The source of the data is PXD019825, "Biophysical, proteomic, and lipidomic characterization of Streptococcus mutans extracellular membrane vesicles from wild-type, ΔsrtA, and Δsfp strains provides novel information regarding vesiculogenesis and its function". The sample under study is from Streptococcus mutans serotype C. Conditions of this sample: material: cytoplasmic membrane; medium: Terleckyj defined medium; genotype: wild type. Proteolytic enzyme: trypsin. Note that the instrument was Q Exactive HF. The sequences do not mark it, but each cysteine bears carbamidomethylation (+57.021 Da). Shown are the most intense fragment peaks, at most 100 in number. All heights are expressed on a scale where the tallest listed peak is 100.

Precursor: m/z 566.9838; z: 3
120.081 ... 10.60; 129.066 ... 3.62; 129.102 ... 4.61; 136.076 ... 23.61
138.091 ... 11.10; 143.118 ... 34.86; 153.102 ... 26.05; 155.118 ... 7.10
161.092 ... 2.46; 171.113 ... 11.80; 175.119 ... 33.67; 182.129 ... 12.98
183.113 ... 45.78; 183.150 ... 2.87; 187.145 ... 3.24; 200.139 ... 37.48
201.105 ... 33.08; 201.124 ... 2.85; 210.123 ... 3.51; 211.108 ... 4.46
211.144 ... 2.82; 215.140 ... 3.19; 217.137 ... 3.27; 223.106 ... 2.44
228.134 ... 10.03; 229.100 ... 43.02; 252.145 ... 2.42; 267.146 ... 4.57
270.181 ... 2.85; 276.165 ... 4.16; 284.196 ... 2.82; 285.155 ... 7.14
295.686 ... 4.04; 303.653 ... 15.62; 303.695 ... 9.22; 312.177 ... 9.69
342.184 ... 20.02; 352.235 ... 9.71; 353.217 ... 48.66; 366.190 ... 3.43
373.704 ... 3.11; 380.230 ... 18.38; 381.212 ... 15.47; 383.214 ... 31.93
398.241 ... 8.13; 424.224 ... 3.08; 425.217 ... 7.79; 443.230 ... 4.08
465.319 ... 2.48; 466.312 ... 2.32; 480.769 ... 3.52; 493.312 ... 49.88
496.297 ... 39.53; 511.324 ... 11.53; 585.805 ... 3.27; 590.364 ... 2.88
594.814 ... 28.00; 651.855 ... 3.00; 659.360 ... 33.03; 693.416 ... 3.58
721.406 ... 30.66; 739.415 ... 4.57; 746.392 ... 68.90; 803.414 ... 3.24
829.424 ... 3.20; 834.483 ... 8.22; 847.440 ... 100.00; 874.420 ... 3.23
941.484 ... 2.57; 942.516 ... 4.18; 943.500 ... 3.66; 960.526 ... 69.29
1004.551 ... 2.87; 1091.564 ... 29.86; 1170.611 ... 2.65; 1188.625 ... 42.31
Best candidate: QVGIIPMLTSYIAHR [confident, 99%]
Elemental formula: C77H127N21O20S
Calculated monoisotopic mass: 1697.9287 Da
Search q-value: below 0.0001
Protein match: DNA topoisomerase 4 subunit A (parC, A0AAX1K3Q6)
Fragment assignments:
- imm Y, 136.076
- internal GI-CO, 143.118
- internal GI, 171.113
- y(1), 175.119
- internal IP-CO, 183.150
- internal LT-CO, 187.145
- a(2), 200.139
- internal PM-CO, 201.105
- b(2)-H2O, 210.123
- b(2)-NH3, 211.108
- internal IP, 211.144
- internal LT, 215.140
- b(2), 228.134
- internal PM, 229.100
- b(3)-H2O, 267.146
- internal VGI, 270.181
- internal GII, 284.196
- b(3), 285.155
- y(2), 312.177
- internal IPM, 342.184
- y(3)-NH3, 366.190
- y(6)++, 373.704
- b(4)-H2O, 380.230
- b(4)-NH3, 381.212
- y(3), 383.214
- b(4), 398.241
- y(7)++, 424.224
- internal PMLT, 443.230
- y(8)++, 480.769
- b(5)-H2O, 493.312
- y(4), 496.297
- b(5), 511.324
- y(10)-H2O++, 585.805
- b(6)-H2O, 590.364
- y(10)++, 594.814
- y(5), 659.360
- b(7)-H2O, 721.406
- b(7), 739.415
- y(6), 746.392
- y(7)-H2O, 829.424
- b(8)-H2O, 834.483
- y(7), 847.440
- y(8)-H2O, 942.516
- y(8)-NH3, 943.500
- y(8), 960.526
- y(9), 1091.564
- y(10)-H2O, 1170.611
- y(10), 1188.625